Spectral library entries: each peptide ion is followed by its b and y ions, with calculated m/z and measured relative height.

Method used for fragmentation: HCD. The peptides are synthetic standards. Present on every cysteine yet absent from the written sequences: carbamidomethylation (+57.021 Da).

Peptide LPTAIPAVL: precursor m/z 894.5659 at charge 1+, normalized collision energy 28
211.144 [3] b2
231.170 [6] y2
312.192 [4] b3
383.229 [100] b4
399.260 [63] y4
496.313 [87] b5
512.344 [6] y5
593.366 [3] b6
664.403 [7] b7
763.471 [18] b8
781.482 [2] y8

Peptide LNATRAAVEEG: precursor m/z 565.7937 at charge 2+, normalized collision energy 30
205.082 [18] y2
228.134 [40] b2
299.171 [7] b3
314.182 [3] b6++
334.124 [13] y3
349.701 [5] b7++
399.235 [4] b8++
433.193 [3] y4
463.756 [12] b9++
528.278 [6] b10++
556.320 [9] b5
627.357 [5] b6
698.394 [36] b7
731.368 [4] y7
797.463 [65] b8
832.416 [15] y8
903.453 [44] y9
926.505 [100] b9
1017.496 [20] y10

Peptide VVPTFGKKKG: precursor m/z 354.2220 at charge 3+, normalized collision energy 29
199.144 [29] b2
204.134 [18] y2
332.229 [17] y3
332.711 [13] y6++
383.235 [23] y7++
431.761 [100] y8++
460.324 [5] y4
481.295 [3] y9++
517.346 [25] y5
664.414 [52] y6
765.462 [50] y7
862.515 [2] y8

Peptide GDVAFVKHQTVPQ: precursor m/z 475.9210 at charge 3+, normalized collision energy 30
147.076 [32] y1
173.056 [10] b2
244.129 [100] y2
272.124 [20] b3
343.161 [9] b4
343.198 [1] y3
419.233 [1] y7++
468.767 [2] y8++
490.230 [4] b5
542.283 [12] b10++
577.819 [15] y10++
589.298 [2] b6
591.817 [7] b11++
627.354 [3] y11++
640.343 [2] b12++
709.363 [3] y6

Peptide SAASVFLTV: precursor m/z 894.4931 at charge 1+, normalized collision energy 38
118.086 [2] y1
159.076 [100] b2
219.134 [27] y2
230.114 [64] b3
317.146 [44] b4
416.214 [13] b5
563.282 [4] b6